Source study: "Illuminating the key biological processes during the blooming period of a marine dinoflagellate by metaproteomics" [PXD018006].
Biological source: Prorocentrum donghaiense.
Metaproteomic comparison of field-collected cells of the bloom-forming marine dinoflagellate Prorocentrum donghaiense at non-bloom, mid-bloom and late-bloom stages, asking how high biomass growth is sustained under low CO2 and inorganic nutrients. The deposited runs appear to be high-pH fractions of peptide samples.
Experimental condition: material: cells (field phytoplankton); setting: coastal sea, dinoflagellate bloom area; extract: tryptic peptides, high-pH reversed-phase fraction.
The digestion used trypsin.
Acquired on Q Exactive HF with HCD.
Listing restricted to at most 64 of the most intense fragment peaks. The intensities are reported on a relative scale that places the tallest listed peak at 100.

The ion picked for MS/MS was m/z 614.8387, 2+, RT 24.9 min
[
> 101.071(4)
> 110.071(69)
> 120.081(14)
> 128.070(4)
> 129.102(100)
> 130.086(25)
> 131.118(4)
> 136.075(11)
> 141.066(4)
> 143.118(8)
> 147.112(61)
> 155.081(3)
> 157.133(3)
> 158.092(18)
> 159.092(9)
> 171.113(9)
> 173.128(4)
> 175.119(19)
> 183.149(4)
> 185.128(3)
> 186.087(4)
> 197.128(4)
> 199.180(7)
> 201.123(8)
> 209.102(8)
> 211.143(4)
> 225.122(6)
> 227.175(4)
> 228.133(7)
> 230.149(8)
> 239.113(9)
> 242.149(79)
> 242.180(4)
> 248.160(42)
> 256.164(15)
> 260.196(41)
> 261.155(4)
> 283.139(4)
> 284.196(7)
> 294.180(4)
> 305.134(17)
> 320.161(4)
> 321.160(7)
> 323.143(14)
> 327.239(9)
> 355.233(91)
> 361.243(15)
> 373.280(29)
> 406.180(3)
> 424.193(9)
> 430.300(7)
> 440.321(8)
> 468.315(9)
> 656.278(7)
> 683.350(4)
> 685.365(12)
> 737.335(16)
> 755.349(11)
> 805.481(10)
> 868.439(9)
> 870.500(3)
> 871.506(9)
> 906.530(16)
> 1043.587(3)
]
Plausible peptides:
* NAHTMTVILTK - firm, 99%
Modifications: none; Formula: C53H93N15O16S; Calculated mass: 1227.6645 Da; Matched intensity: 47%; Bond coverage: 8 of 10; Protein match: BTB domain-containing protein (PCOR1329_LOCUS60254, A0ABN9VQB9); Location: 178-188; Precursor neutral mass: 1227.663 Da
Fragment ions:
mz,ion
129.102,y1-H2O
110.071,imm. H
147.112,y1
248.160,y2
130.086,y1-NH3
158.092,a2
305.134,b3-H2O
906.530,y8
737.335,b7-H2O
361.243,y3
323.143,b3
755.349,b7
805.481,y7
424.193,b4
868.439,b8
230.149,y2-H2O
656.278,b6
186.087,b2
1043.587,y9
406.180,b4-H2O